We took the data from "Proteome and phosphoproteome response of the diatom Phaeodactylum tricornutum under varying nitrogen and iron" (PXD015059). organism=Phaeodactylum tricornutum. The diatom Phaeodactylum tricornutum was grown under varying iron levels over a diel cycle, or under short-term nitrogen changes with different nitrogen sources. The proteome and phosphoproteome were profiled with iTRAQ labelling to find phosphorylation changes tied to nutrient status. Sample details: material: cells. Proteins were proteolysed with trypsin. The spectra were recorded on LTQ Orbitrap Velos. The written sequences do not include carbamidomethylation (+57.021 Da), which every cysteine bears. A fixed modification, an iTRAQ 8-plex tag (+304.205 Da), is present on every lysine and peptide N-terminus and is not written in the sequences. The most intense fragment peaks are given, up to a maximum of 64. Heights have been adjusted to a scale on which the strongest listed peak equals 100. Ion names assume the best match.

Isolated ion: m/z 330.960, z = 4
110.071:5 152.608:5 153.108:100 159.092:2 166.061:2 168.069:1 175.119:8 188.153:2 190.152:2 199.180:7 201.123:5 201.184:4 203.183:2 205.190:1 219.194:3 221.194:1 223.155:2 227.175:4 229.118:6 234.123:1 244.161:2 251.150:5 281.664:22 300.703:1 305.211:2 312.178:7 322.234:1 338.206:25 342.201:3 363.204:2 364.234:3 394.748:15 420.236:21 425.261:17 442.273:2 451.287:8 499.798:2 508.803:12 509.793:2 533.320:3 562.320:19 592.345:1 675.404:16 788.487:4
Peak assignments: 175.119 is y1 | 312.178 is y2 | 425.261 is y3 | 562.320 is y4 | 281.664 is y4^2+ | 675.404 is y5 | 338.206 is y5^2+ | 788.487 is y6 | 394.748 is y6^2+ | 451.287 is y7^2+ | 420.236 is b1 | 533.320 is b2 | 199.180 is internal-LI-CO | 223.155 is internal-LH-CO | 227.175 is internal-LI | 251.150 is internal-LH | 364.234 is internal-ILH | 110.071 is immonium H | 305.211 is intact tag
Top hit: DLILHLHR
Estimated confidence: 0.99
Calculated mass: 1319.7981 Da
Share of listed intensity explained: 54%
Bonds covered: 7 of 7
Protein match: Ribulose bisphosphate carboxylase large chain (rbcL, Q9TK52)
Neutral mass: 1319.811 Da
Specificity: one end was not made by the enzyme